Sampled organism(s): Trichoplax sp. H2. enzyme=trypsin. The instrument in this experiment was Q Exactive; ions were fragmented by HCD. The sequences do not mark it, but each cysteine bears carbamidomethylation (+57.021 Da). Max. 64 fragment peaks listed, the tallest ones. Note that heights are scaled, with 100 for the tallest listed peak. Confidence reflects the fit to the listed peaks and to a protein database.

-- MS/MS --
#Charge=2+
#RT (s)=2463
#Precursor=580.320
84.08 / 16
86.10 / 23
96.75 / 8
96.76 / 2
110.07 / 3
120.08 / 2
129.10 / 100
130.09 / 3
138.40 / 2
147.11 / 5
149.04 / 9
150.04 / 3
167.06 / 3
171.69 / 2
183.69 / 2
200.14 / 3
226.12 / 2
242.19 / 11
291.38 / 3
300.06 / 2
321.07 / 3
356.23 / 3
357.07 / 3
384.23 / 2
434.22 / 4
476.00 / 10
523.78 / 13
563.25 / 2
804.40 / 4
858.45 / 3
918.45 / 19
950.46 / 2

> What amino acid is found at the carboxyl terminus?
Lysine, written K.

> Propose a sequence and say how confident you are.
IKNIQETADK
Chance of being right: 99%

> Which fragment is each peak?
129.10 is y1-H2O; 86.10 is imm(L/I); 918.45 is y8; 84.08 is imm(K-NH3); 523.78 is y9++; 242.19 is b2; 147.11 is y1; 804.40 is y7; 434.22 is y4; 356.23 is b3; 130.09 is y1-NH3

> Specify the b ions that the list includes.
b2 and b3.

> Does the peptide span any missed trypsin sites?
1 found, after K2.

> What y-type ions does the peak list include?
y1, y4, y7, y8 and y9.